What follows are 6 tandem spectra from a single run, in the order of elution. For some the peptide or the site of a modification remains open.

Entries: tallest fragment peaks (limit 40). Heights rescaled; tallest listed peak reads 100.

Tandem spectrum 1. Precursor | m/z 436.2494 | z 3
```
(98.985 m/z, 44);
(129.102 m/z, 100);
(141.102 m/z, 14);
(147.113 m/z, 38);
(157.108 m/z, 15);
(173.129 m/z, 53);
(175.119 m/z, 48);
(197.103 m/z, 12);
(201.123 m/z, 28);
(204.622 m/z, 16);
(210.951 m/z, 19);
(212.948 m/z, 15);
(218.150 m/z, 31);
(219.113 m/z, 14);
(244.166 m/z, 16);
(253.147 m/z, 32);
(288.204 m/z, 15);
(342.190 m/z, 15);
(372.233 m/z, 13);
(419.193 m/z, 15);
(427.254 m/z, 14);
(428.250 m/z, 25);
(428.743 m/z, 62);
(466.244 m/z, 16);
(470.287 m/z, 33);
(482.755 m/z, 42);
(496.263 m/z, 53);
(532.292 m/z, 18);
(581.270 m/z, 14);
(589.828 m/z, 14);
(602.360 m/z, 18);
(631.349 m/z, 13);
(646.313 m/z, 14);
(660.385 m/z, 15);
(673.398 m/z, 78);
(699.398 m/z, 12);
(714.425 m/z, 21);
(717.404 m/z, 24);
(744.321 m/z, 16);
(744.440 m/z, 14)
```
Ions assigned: 129.10 is y1-18, 147.11 is y1, 244.17 is y2, 342.19 is b4, 482.76 is b10^2, 496.26 is b6, 532.29 is b11^2, 714.43 is y6
What it could be:
- GR[+14.0157]GGPGPSQRVPK (0.75)

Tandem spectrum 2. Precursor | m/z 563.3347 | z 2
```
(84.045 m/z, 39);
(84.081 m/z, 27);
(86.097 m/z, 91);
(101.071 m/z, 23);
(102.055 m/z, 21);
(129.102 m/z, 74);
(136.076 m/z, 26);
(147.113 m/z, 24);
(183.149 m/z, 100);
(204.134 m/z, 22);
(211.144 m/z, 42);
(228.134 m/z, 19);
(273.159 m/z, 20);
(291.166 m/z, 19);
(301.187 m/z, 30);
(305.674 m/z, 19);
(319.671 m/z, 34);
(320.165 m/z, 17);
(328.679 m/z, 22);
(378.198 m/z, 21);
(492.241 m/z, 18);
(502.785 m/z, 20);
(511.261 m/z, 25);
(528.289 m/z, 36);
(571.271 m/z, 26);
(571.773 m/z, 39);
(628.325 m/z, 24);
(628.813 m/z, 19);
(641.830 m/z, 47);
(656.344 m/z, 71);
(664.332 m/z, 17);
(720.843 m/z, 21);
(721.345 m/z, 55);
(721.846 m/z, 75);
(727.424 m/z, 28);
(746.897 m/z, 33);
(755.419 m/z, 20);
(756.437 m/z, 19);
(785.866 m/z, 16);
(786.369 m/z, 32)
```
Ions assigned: 84.08 is Imm-K-17, 86.10 is Imm-L/I, 129.10 is y1-18, 147.11 is y1, 204.13 is y2, 273.16 is b3, 301.19 is y3
What it could be:
- SGKGPILATPGK (0.30)

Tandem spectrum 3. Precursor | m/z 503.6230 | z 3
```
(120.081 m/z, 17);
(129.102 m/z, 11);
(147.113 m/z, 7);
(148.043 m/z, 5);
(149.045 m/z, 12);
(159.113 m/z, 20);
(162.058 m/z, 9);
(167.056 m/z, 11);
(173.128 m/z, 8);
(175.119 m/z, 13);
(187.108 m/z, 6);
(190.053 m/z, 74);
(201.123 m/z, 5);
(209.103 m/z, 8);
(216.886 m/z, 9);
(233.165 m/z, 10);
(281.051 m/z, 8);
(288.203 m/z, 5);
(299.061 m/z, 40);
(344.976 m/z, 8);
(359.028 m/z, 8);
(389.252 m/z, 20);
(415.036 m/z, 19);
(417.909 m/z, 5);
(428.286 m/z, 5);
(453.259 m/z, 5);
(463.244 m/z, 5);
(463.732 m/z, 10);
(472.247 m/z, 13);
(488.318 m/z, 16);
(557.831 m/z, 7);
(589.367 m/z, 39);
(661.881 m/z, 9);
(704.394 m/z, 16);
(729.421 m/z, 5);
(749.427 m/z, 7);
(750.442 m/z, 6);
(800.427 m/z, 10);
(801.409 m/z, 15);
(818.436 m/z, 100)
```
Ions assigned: 129.10 is y1-18, 147.11 is y1, 159.11 is a2, 187.11 is b2, 417.91 is y11^3, 557.83 is y10^2, 661.88 is y12^2, 800.43 is y7-17
What it could be:
- SVAHLLAARQDLSK (0.45)

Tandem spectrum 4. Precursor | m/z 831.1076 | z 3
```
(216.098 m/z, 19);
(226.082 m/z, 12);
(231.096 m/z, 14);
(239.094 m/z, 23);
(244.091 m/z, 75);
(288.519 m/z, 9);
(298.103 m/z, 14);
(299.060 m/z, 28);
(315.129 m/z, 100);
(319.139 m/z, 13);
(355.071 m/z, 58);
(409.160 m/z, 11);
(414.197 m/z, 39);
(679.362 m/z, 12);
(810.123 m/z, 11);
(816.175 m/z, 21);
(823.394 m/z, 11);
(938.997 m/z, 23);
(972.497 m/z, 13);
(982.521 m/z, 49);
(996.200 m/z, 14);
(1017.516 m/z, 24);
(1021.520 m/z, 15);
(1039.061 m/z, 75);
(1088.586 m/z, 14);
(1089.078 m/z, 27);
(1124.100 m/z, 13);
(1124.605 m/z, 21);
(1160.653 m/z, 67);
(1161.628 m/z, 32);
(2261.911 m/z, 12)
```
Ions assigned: 216.10 is a2, 226.08 is b2-18, 244.09 is b2, 298.10 is b3-17, 315.13 is b3, 414.20 is b4, 679.36 is y7, 939.00 is y19^2, 982.52 is y20^2, 1039.06 is y21^2, 1088.59 is y22^2, 1124.10 is y23^2, 1124.61 is y23^2 iso1, 1160.65 is y12
What it could be:
- NEAVISSSANTQKPALLSSTLSSGK as its M+1 isotope (0.90)
Elemental formula: C104H180N30O40 | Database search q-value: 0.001 | From protein: PHD finger protein 20-like protein 1 (Phf20l1, Q8CCJ9) | Species: Mus musculus

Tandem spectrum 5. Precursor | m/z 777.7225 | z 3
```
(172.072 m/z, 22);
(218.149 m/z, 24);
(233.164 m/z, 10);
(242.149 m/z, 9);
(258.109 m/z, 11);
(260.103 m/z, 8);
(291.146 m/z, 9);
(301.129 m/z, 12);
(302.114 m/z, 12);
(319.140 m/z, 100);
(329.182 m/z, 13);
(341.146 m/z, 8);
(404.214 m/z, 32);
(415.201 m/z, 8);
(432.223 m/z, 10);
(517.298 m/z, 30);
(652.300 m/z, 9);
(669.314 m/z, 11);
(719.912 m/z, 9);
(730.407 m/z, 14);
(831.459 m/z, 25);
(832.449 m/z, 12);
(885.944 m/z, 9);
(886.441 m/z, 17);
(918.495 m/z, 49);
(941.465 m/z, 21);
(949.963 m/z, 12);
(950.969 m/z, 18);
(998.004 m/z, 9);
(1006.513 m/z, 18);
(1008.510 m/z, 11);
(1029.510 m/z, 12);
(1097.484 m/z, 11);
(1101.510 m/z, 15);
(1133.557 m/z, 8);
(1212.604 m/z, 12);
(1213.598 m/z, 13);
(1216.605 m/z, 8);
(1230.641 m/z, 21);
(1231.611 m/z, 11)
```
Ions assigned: no assignments
What it could be: no peptide assigned

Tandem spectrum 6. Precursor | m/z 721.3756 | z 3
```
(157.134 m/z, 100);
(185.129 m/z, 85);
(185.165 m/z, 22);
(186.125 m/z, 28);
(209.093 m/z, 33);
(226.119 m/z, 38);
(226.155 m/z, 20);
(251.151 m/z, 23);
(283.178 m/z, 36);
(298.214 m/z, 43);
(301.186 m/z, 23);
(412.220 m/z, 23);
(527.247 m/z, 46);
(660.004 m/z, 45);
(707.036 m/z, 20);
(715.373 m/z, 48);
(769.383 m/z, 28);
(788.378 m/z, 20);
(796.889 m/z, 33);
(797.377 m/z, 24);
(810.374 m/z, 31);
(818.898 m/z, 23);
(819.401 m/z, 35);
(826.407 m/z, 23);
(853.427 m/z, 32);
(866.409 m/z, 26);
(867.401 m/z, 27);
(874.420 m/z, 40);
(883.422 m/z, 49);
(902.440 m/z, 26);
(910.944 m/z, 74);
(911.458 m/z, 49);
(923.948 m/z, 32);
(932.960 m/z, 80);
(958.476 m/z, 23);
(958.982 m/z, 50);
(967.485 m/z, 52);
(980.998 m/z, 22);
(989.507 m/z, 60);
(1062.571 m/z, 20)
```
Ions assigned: 157.13 is a2, 185.13 is b2, 298.21 is b3, 660.00 is y17^3, 715.37 is parent-18^3, 788.38 is b14^2, 810.37 is y14-17^2, 818.90 is y14^2, 819.40 is y14^2 iso1, 874.42 is y15-18^2, 883.42 is y15^2, 923.95 is y16-18^2, 932.96 is y16^2, 958.98 is b17^2, 981.00 is y17-17^2, 989.51 is y17^2
What it could be:
- ALIVEPSRELAEQTLNNVK + a calcium ion in place of two protons (+37.947 Da) (site open) (0.40)

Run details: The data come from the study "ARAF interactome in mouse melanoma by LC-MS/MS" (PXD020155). The sample comes from Mus musculus. Sample conditions: strain: NRAS-mutated mouse melanoma cells; material: cultured melanoma cells; medium: HAM F-12 with 10% fetal bovine serum; extract: anti-ARAF immunoprecipitation, on-bead tryptic digest. The proteins underwent trypsin digestion. The mass spectrometer used was Q Exactive HF-X, with HCD as the fragmentation method.